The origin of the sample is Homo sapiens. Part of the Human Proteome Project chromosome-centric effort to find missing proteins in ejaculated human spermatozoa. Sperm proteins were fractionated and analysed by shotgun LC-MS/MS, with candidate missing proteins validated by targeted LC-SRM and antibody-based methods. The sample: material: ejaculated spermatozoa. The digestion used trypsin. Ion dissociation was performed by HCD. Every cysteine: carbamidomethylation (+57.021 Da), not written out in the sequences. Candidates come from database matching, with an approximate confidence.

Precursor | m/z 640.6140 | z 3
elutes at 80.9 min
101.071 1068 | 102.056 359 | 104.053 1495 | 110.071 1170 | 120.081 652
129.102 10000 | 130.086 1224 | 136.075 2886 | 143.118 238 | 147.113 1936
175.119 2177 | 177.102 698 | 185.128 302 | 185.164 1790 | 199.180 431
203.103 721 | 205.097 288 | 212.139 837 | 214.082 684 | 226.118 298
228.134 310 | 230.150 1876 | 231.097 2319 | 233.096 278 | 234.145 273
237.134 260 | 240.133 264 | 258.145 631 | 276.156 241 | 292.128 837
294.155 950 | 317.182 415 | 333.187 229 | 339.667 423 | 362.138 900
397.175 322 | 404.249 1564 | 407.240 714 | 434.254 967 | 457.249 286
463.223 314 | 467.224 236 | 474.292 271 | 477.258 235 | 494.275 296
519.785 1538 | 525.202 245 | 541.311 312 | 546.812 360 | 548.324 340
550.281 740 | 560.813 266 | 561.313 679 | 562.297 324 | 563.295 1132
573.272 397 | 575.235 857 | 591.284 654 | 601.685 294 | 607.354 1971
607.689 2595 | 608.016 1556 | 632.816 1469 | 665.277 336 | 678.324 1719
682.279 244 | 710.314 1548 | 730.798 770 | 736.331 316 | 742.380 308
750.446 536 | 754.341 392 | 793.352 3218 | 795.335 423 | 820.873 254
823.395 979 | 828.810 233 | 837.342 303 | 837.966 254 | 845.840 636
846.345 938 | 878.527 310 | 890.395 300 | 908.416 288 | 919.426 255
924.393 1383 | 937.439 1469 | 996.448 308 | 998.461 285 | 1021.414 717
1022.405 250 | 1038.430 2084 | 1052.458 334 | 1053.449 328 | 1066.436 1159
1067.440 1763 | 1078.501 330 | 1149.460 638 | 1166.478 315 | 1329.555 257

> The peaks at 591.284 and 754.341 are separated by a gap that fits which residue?
A difference of 163.057 is observed; it matches tyrosine (Y), residue mass 163.063.

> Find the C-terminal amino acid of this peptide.
Arginine, i.e. R.

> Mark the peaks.
175.119 y1 | 434.254 y3 | 563.295 y4 | 678.324 y5 | 339.667 y5^2+ | 793.352 y6 | 397.175 y6^2+ | 924.393 y7 | 1038.430 y8 | 1166.478 y9 | 1329.555 y10 | 665.277 y10^2+ | 730.798 y11^2+ | 795.335 y12^2+ | 845.840 y13^2+ | 230.150 b2 | 591.284 b5 | 754.341 b6 | 996.448 b8 | 1021.414 y8-NH3 | 1149.460 y9-NH3 | 575.235 y9-NH3^2+ | 837.342 y13-NH3^2+ | 212.139 b2-H2O | 573.272 b5-H2O | 736.331 b6-H2O | 362.138 internal-TEM | 525.202 internal-TEMY | 101.071 immonium Q | 102.056 immonium E | 104.053 immonium M | 136.075 immonium Y | 846.345 y13^2+ isotope

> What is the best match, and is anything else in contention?
* TKTEMYQNMDDEMKR (near certain)

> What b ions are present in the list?
b2, b5, b6 and b8.

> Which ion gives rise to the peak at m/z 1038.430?
The ion y8 gives the peak at m/z 1038.430; it corresponds to the last 8 residues (NMDDEMKR), charge 1+.